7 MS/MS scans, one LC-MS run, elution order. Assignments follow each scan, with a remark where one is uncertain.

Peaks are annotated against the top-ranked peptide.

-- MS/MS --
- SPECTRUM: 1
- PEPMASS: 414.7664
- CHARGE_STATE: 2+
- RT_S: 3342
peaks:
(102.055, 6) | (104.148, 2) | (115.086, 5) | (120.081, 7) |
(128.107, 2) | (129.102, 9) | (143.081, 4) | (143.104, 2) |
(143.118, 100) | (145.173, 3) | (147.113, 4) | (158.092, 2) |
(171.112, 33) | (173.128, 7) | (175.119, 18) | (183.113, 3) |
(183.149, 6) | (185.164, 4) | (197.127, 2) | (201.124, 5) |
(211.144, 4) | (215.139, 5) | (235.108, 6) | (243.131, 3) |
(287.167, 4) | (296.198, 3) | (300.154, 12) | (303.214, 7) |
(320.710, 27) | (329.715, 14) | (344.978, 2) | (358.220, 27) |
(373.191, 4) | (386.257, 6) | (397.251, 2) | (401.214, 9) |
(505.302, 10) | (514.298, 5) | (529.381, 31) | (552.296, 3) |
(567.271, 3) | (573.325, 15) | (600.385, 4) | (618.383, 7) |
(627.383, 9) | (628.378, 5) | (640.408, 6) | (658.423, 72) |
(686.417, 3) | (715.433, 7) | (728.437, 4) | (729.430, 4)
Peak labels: -
Peptide candidates: not identified
Observed mass: 827.518 Da

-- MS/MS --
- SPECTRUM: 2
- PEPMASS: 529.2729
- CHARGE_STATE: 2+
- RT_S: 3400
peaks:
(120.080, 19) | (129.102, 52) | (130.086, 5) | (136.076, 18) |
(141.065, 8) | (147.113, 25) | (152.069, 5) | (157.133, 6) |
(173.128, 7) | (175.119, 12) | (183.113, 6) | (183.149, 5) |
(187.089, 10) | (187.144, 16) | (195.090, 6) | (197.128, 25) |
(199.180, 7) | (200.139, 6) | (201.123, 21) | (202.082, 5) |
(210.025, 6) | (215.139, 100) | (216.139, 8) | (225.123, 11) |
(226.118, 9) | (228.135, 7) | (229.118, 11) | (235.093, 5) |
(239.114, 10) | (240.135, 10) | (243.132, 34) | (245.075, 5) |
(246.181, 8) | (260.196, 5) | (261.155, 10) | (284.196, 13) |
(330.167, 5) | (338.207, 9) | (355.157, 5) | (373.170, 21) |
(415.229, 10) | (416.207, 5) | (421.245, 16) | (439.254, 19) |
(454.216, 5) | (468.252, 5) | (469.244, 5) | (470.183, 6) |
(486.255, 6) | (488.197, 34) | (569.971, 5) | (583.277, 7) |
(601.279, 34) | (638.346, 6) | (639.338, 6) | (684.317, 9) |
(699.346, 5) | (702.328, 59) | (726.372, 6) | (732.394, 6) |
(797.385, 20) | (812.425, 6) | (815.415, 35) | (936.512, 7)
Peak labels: -
Peptide candidates: unknown
Observed mass: 1056.531 Da

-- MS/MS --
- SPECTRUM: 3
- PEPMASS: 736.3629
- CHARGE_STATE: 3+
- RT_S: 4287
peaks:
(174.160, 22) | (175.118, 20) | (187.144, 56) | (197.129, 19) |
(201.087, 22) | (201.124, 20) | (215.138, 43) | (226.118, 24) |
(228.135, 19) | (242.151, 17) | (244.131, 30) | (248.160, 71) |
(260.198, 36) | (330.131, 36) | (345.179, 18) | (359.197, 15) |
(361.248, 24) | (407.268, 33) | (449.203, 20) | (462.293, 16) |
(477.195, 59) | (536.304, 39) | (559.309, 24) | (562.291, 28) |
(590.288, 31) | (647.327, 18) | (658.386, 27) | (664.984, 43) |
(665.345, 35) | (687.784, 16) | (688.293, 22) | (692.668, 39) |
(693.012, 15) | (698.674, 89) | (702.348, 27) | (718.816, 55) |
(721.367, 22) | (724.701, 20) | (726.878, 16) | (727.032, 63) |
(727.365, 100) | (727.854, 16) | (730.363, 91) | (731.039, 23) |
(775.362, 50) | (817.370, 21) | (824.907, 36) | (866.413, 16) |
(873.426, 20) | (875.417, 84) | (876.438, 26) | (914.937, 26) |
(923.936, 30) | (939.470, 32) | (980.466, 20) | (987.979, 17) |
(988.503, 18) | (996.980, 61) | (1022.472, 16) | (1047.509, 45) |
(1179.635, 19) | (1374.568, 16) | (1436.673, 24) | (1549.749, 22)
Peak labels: -
Peptide candidates: no confident match
Observed mass: 2206.067 Da

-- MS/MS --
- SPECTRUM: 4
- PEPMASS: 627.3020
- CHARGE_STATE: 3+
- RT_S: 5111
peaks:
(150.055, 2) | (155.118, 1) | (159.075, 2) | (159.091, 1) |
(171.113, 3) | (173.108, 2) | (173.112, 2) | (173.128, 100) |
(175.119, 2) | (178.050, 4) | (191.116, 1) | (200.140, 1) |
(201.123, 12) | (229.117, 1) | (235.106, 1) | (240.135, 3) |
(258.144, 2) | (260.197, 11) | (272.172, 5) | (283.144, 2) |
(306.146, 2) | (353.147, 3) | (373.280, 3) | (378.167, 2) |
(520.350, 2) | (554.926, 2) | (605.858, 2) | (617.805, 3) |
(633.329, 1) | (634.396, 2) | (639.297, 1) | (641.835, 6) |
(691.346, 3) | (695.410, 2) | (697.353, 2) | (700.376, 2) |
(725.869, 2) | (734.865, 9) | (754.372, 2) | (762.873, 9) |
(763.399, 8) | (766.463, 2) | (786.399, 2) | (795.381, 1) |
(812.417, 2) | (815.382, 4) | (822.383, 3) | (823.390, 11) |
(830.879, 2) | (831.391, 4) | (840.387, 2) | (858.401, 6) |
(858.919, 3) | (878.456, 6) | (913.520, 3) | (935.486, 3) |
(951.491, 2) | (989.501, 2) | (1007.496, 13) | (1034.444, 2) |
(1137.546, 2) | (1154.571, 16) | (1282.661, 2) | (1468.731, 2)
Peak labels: -
Peptide candidates: unassigned
Observed mass: 1878.884 Da

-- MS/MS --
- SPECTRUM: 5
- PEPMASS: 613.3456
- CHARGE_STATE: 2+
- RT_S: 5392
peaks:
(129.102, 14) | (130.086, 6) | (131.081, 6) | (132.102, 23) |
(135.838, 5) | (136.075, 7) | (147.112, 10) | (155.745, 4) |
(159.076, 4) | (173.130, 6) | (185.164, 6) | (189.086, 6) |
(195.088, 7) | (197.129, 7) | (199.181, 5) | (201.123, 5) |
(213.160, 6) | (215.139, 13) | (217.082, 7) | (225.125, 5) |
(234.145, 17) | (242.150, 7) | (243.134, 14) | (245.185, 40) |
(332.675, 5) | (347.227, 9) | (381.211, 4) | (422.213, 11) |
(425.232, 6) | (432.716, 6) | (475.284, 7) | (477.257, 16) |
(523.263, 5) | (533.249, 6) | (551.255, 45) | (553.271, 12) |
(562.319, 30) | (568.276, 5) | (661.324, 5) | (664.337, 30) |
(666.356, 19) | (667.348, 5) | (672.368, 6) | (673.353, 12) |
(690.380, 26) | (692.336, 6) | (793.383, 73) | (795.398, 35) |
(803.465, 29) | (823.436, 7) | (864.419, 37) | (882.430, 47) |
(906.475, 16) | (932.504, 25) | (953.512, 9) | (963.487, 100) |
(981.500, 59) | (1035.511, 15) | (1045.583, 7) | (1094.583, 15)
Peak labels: -
Peptide candidates: unidentified
Observed mass: 1224.677 Da

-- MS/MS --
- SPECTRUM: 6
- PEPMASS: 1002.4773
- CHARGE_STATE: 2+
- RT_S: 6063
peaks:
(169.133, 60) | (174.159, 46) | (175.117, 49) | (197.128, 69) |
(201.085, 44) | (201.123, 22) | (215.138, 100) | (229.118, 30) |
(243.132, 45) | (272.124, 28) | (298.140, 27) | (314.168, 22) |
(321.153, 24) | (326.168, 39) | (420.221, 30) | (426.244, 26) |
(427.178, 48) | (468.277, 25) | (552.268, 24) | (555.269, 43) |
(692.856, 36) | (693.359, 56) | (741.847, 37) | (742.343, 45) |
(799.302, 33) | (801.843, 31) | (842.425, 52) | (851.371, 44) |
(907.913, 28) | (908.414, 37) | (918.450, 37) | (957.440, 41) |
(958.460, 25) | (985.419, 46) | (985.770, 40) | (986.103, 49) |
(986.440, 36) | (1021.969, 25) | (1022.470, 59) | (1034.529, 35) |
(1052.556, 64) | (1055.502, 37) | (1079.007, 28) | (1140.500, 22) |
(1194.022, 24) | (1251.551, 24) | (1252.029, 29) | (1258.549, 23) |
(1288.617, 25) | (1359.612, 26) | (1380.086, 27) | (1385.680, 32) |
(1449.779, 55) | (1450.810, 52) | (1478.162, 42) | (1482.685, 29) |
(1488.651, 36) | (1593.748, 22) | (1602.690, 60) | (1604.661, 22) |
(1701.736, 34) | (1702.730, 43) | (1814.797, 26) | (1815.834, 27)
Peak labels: -
Peptide candidates: unassigned
Observed mass: 2002.940 Da

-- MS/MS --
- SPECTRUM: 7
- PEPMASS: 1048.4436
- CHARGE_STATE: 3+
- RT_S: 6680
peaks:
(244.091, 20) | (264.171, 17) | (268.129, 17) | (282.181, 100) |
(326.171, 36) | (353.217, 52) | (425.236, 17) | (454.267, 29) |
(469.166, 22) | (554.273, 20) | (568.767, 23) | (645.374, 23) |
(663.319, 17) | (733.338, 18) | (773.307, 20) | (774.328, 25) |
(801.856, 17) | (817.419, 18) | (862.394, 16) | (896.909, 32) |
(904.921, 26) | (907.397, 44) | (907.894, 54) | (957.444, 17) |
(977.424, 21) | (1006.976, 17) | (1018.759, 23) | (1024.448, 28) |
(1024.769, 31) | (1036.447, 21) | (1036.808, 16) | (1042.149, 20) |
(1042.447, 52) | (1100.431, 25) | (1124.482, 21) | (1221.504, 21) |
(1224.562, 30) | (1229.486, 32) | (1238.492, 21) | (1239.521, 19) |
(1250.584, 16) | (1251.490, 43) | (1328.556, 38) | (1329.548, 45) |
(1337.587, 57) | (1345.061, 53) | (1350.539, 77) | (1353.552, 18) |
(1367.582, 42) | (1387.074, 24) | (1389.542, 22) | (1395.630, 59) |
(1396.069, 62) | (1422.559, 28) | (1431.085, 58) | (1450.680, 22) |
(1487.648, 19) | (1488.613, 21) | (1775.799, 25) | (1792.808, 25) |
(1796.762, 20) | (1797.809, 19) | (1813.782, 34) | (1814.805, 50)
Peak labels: -
Peptide candidates: unassigned
Observed mass: 3142.309 Da

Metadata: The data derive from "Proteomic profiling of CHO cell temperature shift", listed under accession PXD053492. Sampled organism(s): Cricetulus griseus. The sample: strain: CHO-K1 (monoclonal antibody producing); material: cells; medium: SFM-II; treatment: 37 °C (no shift). enzyme=trypsin. Instrument: Orbitrap Eclipse, HCD.